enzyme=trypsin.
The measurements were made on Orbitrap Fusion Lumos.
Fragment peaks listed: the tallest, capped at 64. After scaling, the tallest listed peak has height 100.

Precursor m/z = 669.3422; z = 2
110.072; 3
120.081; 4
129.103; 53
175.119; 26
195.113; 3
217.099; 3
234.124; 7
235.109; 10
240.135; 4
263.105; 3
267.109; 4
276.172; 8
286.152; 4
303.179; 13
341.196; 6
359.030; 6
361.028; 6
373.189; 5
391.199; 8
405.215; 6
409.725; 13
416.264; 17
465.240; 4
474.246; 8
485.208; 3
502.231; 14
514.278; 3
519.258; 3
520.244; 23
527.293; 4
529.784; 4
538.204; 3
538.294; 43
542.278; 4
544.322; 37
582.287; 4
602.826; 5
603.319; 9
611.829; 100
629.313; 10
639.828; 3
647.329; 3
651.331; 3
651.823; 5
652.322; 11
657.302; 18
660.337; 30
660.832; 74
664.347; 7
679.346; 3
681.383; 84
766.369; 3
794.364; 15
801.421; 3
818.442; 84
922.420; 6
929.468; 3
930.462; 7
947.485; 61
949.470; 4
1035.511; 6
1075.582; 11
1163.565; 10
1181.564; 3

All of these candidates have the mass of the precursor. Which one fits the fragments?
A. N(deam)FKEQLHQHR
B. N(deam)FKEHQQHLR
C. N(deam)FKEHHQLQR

Answer: C, N(deam)FKEHHQLQR. b and y ions matched to peaks: 13 for A, 16 for B and 22 for C.

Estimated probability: 0.99
Identified fragments:
mz,ion
110.07,Imm-H
120.08,Imm-F
175.12,y1
235.11,a2
263.11,b2
267.11,int EH
276.17,int FK
286.15,y2-NH3
303.18,y2
341.20,y5²⁺
373.19,b3-H2O
391.20,b3
405.22,int FKE
409.73,y6²⁺
416.26,y3
465.24,y7-H2O²⁺
474.25,y7²⁺
502.23,b4-H2O
520.24,b4
527.29,y4-NH3
529.78,y8-NH3²⁺
538.29,y8²⁺
542.28,int FKEH
544.32,y4
582.29,b9²⁺
602.83,y9-H2O²⁺
603.32,y9-NH3²⁺
611.83,y9²⁺
657.30,b5
660.34,parent-H2O²⁺
660.83,parent-NH3²⁺
681.38,y5
766.37,a6
794.36,b6
801.42,y6-NH3
818.44,y6
922.42,b7
929.47,y7-H2O
930.46,y7-NH3
947.49,y7
1035.51,b8
1075.58,y8
1163.57,b9